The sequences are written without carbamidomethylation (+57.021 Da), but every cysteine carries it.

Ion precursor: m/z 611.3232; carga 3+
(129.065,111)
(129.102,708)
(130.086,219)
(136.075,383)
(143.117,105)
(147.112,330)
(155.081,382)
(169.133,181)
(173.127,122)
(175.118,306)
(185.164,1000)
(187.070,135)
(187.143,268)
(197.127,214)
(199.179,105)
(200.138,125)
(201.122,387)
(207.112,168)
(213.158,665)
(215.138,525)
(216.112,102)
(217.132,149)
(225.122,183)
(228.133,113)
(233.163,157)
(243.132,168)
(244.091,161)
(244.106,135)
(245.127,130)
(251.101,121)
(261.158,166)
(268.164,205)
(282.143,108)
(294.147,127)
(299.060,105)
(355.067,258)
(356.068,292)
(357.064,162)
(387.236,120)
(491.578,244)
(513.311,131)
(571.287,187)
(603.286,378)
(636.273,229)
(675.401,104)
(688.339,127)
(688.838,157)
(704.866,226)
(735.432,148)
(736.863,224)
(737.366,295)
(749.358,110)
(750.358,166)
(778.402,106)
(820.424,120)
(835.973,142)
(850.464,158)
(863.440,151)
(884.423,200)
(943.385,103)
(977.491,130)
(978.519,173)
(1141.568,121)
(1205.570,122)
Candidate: VIFPGLPSHPQHEVM[Oxidation]K
Reliability: 90%
PTMs: oxidation on M15; Theoretical neutral mass: 1830.9451 Da; Backbone bonds with an ion: 7 of 15; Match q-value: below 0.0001; Protein match: Cystathionine gamma-lyase (CTH, A0A671Z3D7); Order not shown by the fragments: V1-I2, G5-L6, P7-H9, P10-V14
Assigned peaks: 129.102 y1-H2O, 130.086 y1-NH3, 147.112 y1, 185.164 a2, 213.158 b2, 268.164 int(PGL), 294.147 y2, 491.578 y13+++, 571.287 y10-CH4SO++, 603.286 y10++, 688.339 y12++, 688.838 y12++ iso1, 704.866 y13-CH4SO++, 736.863 y13++, 737.366 y13++ iso1, 820.424 y7-CH4SO, 884.423 y7, 1141.568 y10-CH4SO, 1205.570 y10

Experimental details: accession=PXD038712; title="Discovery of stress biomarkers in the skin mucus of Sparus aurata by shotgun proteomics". Organism of origin: Sparus aurata. Digestion enzyme: trypsin. Recorded on Q Exactive.